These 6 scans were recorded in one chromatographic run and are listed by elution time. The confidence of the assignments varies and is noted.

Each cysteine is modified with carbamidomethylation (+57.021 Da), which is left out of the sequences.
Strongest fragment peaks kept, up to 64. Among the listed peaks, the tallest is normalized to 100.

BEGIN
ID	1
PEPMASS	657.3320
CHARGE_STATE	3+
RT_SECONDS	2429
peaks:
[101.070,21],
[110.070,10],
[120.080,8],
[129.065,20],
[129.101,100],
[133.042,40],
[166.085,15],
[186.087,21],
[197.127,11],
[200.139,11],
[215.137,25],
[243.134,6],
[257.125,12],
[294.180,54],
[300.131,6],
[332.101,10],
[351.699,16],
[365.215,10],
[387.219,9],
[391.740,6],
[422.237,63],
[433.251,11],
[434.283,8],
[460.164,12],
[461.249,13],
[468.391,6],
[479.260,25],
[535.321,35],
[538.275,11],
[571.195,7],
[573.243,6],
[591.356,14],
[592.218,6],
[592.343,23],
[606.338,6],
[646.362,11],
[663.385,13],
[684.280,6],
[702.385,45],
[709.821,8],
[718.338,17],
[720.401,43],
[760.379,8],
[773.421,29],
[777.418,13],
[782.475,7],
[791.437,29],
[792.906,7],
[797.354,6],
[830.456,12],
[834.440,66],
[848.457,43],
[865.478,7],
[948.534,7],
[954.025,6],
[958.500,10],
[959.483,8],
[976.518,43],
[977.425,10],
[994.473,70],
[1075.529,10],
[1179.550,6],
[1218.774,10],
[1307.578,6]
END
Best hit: EIVHIQAGQCGNQIGAKF
Match confidence: weak, 50%
Close rivals: EIVHLQAGQCGNQIGAKF (weak, 50%)
Annotation (first sequence): 994.473 y9, 834.440 y8, 422.237 y4, 294.180 y2, 702.385 b6-H2O, 976.518 b9, 848.457 b8, 720.401 b6, 133.042 imm C(cam), 535.321 y5, 773.421 b7-H2O, 791.437 b7, 479.260 b4, 215.137 a2, 592.343 b5, 101.070 imm Q, 186.087 int. GQ, 129.065 int. AG, 718.338 b13++, 351.699 b6-H2O++, 166.085 y1, 663.385 y6, 777.418 y7, 461.249 b4-H2O, 257.125 int. QAG, 830.456 b8-H2O, 200.139 int. AK, 110.070 imm H, 958.500 b9-H2O, 332.101 int. CGN, 365.215 y3, 387.219 b7-H2O++, 120.080 imm F, 709.821 b13-NH3++, 959.483 b9-NH3, 300.131 int. GNQ, 1179.550 y11, 243.134 b2

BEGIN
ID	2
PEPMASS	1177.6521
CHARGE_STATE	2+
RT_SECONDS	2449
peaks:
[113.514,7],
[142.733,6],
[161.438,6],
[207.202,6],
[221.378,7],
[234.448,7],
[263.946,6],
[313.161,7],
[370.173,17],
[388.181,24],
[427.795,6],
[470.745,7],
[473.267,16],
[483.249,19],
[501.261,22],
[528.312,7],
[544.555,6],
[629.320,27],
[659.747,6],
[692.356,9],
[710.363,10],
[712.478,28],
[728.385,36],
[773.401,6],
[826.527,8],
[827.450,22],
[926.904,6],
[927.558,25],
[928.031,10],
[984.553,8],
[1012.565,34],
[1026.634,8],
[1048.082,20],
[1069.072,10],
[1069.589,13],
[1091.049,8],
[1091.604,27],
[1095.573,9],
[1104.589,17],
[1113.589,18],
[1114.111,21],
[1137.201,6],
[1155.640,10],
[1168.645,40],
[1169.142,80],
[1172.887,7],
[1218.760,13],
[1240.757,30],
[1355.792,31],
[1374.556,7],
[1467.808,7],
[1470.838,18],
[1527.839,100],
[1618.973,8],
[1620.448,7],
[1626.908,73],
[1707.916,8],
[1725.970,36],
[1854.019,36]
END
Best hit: TASAGIQVVGDDLTVTNPKRIAK
Match confidence: very strong, 99%
Mods: none
Annotation: 1527.839 y14, 1169.142 parent-NH3++, 1626.908 y15, 1168.645 parent-H2O++, 728.385 b8, 1854.019 y17, 1725.970 y16, 1012.565 y19++, 1355.792 y12, 1240.757 y11, 712.478 y6, 629.320 b7, 1091.604 y21++, 927.558 y8, 388.181 b5, 827.450 b9, 501.261 b6, 1048.082 y20++, 483.249 b6-H2O, 1470.838 y13, 370.173 b5-H2O, 1104.589 b22++, 473.267 a6, 710.363 b8-H2O, 1069.072 b21++, 1095.573 b22-H2O++, 826.527 y7, 1026.634 y9

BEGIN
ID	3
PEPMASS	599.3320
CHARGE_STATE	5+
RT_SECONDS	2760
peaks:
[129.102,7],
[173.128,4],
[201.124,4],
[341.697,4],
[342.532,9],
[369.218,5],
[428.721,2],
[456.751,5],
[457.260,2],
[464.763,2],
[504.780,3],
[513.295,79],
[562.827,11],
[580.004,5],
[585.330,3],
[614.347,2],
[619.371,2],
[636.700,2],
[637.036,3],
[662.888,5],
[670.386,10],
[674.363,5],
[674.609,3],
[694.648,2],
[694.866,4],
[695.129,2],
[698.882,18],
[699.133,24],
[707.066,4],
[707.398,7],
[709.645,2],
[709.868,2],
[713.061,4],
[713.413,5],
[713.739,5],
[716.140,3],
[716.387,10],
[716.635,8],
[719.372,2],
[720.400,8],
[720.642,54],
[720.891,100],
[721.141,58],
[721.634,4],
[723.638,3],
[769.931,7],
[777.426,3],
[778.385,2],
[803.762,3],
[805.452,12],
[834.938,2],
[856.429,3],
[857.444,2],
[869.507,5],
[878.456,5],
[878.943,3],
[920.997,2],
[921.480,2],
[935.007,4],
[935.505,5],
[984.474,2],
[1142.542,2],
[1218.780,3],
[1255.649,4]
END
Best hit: [+43.0058]-ISVREPMQTGIKAVDSLVPIGRGQREL
Match confidence: very strong, 99%
Mods: carbamylation on the N-terminus
Annotation: 513.295 y9++, 805.452 y15++, 562.827 y10++, 670.386 y19+++, 342.532 y9+++, 720.400 y13++, 769.931 y14++, 129.102 a1, 935.505 b17++ iso1, 580.004 y16+++, 869.507 y16++, 662.888 y12++, 878.456 b16++, 713.061 y20+++, 1255.649 b11, 935.007 b17++, 637.036 y18+++ iso1, 856.429 b7, 504.780 y9-NH3++, 777.426 b14++, 464.763 y8++, 1142.542 b10, 636.700 y18+++, 719.372 b13-NH3++, 834.938 b15++, 984.474 b8, 619.371 y11++, 428.721 b7++

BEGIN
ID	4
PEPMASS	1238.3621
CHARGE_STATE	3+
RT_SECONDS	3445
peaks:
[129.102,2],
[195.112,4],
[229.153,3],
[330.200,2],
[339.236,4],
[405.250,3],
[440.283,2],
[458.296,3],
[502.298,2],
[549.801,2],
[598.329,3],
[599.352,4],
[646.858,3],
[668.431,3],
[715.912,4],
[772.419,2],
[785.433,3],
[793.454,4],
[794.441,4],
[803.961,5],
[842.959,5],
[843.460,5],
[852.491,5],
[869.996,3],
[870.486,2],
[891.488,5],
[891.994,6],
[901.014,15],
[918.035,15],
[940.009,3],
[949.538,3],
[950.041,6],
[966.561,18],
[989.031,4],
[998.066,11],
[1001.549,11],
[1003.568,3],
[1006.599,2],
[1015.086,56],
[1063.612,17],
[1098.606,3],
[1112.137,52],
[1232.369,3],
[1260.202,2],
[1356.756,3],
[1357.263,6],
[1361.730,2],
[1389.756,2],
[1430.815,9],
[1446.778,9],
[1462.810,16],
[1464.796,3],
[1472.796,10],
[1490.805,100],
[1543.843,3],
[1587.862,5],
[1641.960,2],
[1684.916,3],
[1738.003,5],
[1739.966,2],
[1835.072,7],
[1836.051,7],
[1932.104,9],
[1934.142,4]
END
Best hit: TAPPRPNVPAPPPPTPPPPPPPLPPPLPSSSPIKTPL
Match confidence: strong, 90%
Mods: none
Annotation: 1490.805 b15, 1015.086 y20++, 1112.137 y22++, 966.561 y19++, 1063.612 y21++, 1462.810 a15, 918.035 y18++, 1001.549 b10, 1472.796 b15-H2O, 1430.815 y14, 1932.104 y19, 1835.072 y18, 891.994 b18++ iso1, 1357.263 y27++ iso1, 1738.003 y17, 843.460 b17++ iso1, 1587.862 b16, 891.488 b18++, 842.959 b17++, 339.236 int. PIK, 195.112 int. PP, 599.352 int. PPPPPL, 715.912 y14++, 794.441 b16++, 458.296 y4, 940.009 b19++, 785.433 b16-H2O++, 598.329 b12++, 405.250 int. PPPL, 1356.756 y27++, 1232.369 parent-H2O+++, 668.431 y6, 1098.606 b11, 229.153 y2, 1684.916 b17, 646.858 b13++, 502.298 int. PPPPL, 330.200 y3, 440.283 y4-H2O, 1389.756 b14, 549.801 b11++

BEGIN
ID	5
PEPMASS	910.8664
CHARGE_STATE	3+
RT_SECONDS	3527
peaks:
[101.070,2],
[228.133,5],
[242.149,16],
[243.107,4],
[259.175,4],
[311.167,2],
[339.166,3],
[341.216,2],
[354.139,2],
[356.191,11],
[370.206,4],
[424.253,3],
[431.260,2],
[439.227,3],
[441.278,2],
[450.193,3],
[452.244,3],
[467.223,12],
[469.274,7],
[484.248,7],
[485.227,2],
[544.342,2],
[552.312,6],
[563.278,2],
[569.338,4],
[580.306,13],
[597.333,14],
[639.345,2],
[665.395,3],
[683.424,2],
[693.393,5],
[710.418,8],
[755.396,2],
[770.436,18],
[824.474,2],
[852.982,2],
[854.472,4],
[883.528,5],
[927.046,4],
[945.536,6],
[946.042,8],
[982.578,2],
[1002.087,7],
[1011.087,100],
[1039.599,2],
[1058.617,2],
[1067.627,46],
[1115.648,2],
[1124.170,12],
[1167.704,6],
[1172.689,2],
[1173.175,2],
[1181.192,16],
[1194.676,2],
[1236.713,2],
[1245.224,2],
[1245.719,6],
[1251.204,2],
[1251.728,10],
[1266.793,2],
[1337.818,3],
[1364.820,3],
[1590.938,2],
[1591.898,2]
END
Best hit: GALQNIIPASTGAAKAVGKVIPELNGKL
Match confidence: very strong, 99%
Mods: none
Annotation: 1011.087 y21++, 1067.627 y22++, 770.436 y7, 242.149 b3, 1181.192 y24++, 597.333 b6, 580.306 b6-NH3, 467.223 b5-NH3, 1124.170 y23++, 356.191 int. LQN, 710.418 b7, 1002.087 y21-H2O++, 484.248 b5, 469.274 int. LQNI, 1167.704 y11, 883.528 y8, 228.133 int. NI, 693.393 b7-NH3, 243.107 int. QN, 370.206 b4, 569.338 a6, 927.046 y19++, 1337.818 y13, 1236.713 y25-NH3++, 431.260 y4, 1058.617 y22-H2O++, 1115.648 y23-NH3++, 101.070 a2, 639.345 int. PELNGK, 1172.689 y24-NH3++, 341.216 int. NII, 982.578 y9, 1590.938 y16-NH3, 1245.224 y25++, 544.342 y5

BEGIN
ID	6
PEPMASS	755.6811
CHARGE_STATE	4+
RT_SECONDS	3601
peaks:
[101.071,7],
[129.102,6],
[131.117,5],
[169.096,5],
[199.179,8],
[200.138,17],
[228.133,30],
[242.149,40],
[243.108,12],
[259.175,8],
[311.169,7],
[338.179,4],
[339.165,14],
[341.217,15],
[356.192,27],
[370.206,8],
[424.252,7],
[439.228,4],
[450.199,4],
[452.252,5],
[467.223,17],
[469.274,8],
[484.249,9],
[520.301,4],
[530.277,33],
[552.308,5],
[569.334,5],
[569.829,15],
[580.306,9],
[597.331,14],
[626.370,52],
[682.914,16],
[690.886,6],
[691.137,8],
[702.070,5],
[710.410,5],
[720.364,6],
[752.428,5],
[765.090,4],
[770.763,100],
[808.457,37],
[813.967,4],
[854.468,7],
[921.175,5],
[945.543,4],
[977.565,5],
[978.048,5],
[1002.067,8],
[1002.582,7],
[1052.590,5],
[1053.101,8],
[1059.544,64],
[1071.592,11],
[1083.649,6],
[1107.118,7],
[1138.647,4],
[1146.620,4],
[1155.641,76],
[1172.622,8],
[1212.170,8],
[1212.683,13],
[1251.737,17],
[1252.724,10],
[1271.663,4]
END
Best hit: GALQNIIPASTGAAKAVGKVIPELNGKLTGM
Match confidence: strong, 90%
Mods: none
Annotation: 770.763 y24+++, 1155.641 y24++, 1059.544 y10, 242.149 b3, 808.457 y25+++, 530.277 y10++, 228.133 int. NI, 356.192 int. LQN, 200.138 int. AK, 467.223 b5-NH3, 341.217 int. NII, 597.331 b6, 243.108 int. QN, 1071.592 y22++, 580.306 b6-NH3, 484.249 b5, 469.274 int. LQNI, 1172.622 y11, 1212.170 y25++, 370.206 b4, 101.071 a2, 1107.118 y23++, 720.364 y7, 169.096 int. PA, 977.565 y20++, 710.410 b7, 569.334 a6, 813.967 y16++, 1146.620 y24-H2O++

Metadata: The sample originates from Homo sapiens. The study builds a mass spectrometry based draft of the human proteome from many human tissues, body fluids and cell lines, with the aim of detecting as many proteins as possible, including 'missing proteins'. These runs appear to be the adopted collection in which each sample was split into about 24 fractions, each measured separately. Precursor fragmentation: HCD.